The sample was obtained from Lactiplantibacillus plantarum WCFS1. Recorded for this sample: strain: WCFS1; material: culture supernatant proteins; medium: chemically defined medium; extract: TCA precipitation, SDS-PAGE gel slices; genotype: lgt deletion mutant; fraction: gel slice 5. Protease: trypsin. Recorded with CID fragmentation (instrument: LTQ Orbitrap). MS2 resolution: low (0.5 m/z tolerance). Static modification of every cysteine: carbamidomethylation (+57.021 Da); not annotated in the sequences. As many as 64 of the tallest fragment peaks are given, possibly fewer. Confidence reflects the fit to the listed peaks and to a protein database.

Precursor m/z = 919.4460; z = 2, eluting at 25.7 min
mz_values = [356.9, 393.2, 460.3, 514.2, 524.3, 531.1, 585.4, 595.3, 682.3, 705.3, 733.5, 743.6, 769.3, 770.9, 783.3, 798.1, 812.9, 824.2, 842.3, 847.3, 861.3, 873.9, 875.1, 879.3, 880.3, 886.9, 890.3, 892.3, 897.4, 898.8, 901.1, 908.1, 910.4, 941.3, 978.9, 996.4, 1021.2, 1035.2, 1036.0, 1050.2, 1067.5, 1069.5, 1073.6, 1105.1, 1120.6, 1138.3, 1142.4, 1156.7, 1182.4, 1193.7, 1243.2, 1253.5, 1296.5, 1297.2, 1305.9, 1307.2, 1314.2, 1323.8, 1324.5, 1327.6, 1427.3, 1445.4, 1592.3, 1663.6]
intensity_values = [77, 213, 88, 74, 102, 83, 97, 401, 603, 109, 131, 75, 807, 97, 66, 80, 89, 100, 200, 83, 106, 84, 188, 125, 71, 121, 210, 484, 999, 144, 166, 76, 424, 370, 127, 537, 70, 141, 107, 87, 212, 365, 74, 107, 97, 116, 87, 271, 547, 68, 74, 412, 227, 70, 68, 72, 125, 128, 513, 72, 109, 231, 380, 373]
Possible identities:
- IETAVAADAVQSSAMM[+15.9949]AR: highly likely, 95%
Mods: oxidation on M16 | Monoisotopic mass: 1836.8710 Da | Error: +3.5 ppm | Protein match: Cell wall hydrolase/muramidase (acm2, F9URD9) | Residues: 219-236 | Protein's organism: Lactiplantibacillus plantarum | Order not fixed by the main ion series: I1-E2, T3-V5, M16-A17
Ion assignments:
ion	m/z
y3	393.2
b5	514.2
y4	524.3
b6	585.4
y5	595.3
y6	682.3
y7	769.3
y16^2	798.1
b9-H2O	824.2
b9	842.3
y8-H2O	879.3
y8	897.4
parent-H2O^2	910.4
b10	941.3
y9	996.4
y10	1067.5
b11	1069.5
b12	1156.7
y11	1182.4
y12	1253.5
b14-H2O	1296.5
y13	1324.5
b15	1445.4
b17	1663.6